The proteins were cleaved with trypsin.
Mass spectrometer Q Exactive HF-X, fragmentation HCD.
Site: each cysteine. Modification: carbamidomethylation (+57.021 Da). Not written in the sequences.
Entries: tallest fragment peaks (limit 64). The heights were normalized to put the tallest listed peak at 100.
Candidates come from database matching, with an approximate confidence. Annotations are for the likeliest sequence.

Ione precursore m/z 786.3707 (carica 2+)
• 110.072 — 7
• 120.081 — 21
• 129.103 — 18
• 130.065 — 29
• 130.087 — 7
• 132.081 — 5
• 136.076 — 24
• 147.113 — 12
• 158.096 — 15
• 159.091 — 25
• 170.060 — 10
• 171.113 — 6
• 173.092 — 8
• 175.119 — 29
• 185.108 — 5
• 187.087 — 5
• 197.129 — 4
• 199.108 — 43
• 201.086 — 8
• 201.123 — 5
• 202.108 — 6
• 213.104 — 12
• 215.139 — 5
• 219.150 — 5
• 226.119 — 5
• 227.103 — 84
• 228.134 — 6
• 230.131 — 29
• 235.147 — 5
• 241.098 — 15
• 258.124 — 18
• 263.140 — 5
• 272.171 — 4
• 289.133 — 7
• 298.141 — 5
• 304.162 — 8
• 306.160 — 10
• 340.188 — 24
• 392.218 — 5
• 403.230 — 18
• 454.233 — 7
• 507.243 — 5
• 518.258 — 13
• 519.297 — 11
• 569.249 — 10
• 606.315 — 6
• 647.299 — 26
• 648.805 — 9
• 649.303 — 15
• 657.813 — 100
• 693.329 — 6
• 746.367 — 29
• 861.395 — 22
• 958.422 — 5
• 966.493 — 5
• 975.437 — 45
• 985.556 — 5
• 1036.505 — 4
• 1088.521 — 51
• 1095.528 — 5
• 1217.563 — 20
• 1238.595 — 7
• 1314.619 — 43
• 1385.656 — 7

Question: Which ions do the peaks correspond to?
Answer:
175.119: y1
304.162: y2
403.230: y3
518.258: y4
647.299: y5
746.367: y6
861.395: y7
975.437: y8
1088.521: y9
1217.563: y10
1314.619: y11
657.813: y11++
1385.656: y12
693.329: y12++
258.124: b2
648.805: y11-H2O++
649.303: y11-NH3++
230.131: a2
199.108: int PE-CO
227.103: int PE
228.134: int LN
298.141: int APE
340.188: int PEL
454.233: int PELN
159.091: immonium W

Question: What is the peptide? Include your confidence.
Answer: WAPELNDVEDVER (near certain)

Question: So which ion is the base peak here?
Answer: m/z 657.813 is identified as y11++, representing the last 11 residues (PELNDVEDVER), charge 2+.

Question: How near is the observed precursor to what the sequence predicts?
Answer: With a calculated m/z of 786.3705, the error comes to +0.3 ppm.

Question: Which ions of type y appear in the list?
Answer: y1, y2, y3, y4, y5, y6, y7, y8, y9, y10, y11 and y12.

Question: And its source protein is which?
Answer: inorganic diphosphatase (Esi_0100_0072, D8LCB9), residues 192 to 204.